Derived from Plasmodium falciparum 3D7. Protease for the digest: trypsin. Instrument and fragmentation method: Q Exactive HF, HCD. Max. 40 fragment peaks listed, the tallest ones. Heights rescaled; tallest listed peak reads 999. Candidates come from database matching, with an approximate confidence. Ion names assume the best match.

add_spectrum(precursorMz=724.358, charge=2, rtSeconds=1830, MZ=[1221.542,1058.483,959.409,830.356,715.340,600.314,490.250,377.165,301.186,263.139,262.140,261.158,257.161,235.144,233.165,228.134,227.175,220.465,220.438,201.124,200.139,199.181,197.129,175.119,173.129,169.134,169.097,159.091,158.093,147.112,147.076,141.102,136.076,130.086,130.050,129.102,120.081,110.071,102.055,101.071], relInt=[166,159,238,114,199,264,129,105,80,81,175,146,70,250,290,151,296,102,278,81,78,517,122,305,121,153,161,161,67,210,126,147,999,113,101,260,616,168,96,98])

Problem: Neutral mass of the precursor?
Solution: The expression (m/z − 1.00728) × 2 evaluates to 1446.701 Da.

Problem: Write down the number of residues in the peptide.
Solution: It has 11 residues.

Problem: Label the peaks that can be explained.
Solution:
y1 +R: 175.119
y4 +YYV: 600.314
y5 +D: 715.340
y7 +ED: 959.409
y8 +V: 1058.483
y9 +Y: 1221.542
b2 +LL: 227.175
y1-NH3: 158.093
y2-NH3: 257.161
a2: 199.181
internal YV-CO: 235.144
internal YV: 263.139
immonium E: 102.055
immonium Y: 136.076

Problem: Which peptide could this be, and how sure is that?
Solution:
* LLYVEDDYYVR (0.99)

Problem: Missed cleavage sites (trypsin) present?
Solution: Count: 0.